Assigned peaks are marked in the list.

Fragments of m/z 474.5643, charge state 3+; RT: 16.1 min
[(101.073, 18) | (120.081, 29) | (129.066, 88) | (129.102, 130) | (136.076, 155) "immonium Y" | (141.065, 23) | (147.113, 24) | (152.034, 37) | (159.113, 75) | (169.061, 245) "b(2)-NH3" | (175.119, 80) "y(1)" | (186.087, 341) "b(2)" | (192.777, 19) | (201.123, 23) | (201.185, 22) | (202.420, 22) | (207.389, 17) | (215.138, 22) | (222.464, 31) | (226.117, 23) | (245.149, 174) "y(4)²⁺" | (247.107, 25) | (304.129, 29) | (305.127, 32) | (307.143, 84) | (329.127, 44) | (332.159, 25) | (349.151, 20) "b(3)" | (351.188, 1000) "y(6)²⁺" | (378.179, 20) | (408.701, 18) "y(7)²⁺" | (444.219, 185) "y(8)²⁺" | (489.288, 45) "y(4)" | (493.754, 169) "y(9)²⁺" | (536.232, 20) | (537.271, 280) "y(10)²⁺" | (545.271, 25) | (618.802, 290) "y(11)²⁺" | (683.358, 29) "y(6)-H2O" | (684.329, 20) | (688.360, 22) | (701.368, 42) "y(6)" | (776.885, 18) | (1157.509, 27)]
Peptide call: GQYSVADPDGTRR
Estimated probability: 99%
Formula: C58H92N20O22
Mass error: +1.1 ppm
Share of listed intensity explained: 76%
Bond coverage: 8 of 12
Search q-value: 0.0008
Protein: Larval cuticle protein A2B (PSYICH_LOCUS9737, A0A9P0D0L5)
Protein positions: 83-95
Protein's organism: Psylliodes chrysocephalus
Order not shown by the fragments: G1-Q2, P8-D9, G10-R12

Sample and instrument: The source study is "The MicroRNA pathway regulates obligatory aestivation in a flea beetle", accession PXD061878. Origin (species): Psylliodes chrysocephalus. Conditions of this sample: material: whole body, adult females (pool of 4). Proteins were digested with trypsin. The fragmentation method was HCD, and the measurements were made on Q Exactive.